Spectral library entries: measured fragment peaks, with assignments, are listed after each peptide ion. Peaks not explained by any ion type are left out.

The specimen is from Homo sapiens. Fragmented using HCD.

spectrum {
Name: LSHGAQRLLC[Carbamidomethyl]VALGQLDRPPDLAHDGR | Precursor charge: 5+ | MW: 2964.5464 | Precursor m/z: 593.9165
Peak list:
110.071 ... 29 (Imm-H)
143.118 ... 29 (int VA-CO)
171.113 ... 14 (int VA)
225.098 ... 14 (int SH)
232.140 ... 54 (y2)
242.616 ... 48 (y4²⁺)
278.134 ... 17 (y5²⁺)
310.139 ... 8 (int PPD)
334.677 ... 33 (y6²⁺)
347.167 ... 31 (y3)
367.208 ... 9 (a4)
395.203 ... 8 (b4)
484.225 ... 45 (y4)
489.242 ... 9 (y9²⁺)
516.262 ... 12 (y14³⁺)
555.260 ... 15 (y5)
567.293 ... 16 (y10²⁺)
568.802 ... 58 (b10²⁺)
590.315 ... 9 (prec-H2O⁵⁺)
590.514 ... 20 (prec-NH3⁵⁺)
590.714 ... 26 (prec-NH3⁵⁺ iso1)
590.913 ... 12 (prec-NH3⁵⁺ iso2)
618.337 ... 53 (b11²⁺)
624.807 ... 32 (y11²⁺)
653.855 ... 100 (b12²⁺)
668.346 ... 17 (y6)
681.349 ... 64 (y12²⁺)
710.397 ... 22 (b13²⁺)
736.865 ... 10 (y13-NH3²⁺)
738.910 ... 13 (b14²⁺)
745.377 ... 21 (y13²⁺)
766.744 ... 17 (b21³⁺)
773.888 ... 88 (y14²⁺)
830.431 ... 19 (y15²⁺)
857.786 ... 10 (y23³⁺)
858.124 ... 18 (y23³⁺ iso1)
865.948 ... 11 (y16²⁺)
}
Reliability: 99%